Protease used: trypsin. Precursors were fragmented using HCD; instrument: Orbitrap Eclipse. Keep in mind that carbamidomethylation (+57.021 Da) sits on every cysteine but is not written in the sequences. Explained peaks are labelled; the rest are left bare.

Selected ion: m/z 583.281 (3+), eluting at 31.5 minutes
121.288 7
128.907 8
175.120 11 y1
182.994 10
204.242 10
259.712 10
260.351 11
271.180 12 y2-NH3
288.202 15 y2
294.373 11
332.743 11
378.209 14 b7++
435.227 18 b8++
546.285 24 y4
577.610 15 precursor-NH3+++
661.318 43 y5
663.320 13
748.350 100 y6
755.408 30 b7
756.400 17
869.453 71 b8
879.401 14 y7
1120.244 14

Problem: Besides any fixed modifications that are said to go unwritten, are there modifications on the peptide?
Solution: No, there is none to report.

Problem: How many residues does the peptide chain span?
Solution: Residue count: 15.

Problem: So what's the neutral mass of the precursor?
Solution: 1746.821 Da, which is the difference m/z − 1.00728 multiplied by 3.

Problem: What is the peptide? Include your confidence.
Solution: VARELGENMSDEELR - secure

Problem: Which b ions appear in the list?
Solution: b7 and b8.